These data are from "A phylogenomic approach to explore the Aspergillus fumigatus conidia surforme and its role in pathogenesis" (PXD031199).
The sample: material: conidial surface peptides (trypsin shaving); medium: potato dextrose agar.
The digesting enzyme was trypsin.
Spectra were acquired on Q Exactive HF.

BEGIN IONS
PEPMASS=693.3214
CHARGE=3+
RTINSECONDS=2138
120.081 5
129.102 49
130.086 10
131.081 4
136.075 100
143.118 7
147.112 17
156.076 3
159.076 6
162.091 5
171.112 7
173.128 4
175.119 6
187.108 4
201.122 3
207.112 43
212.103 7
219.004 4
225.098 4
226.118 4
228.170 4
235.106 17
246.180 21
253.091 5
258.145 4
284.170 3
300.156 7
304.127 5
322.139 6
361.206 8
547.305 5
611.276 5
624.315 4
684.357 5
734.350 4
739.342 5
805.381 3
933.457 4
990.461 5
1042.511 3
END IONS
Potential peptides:
1) YASAVEDHYKDDHSVDVK - high, 90%
Theoretical neutral mass: 2076.9389 Da; Bonds covered: 8 of 17; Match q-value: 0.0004; Order taken from the database: Y1-A2, A4-Y9, K10-D12, S14-V15
Peaks accounted for: y1-H2O 129.102; y1-NH3 130.086; int AS-CO 131.081; immonium Y 136.075; int AV-CO 143.118; y1 147.112; int AS 159.076; int AV 171.112; int SV 187.108; a2 207.112; int HS 225.098; y2-H2O 228.170; b2 235.106; y2 246.180; int DH 253.091; int SAV 258.145; int AVE 300.156; b3-H2O 304.127; b3 322.139; y3 361.206; y5 547.305; y6 684.357; y9 1042.511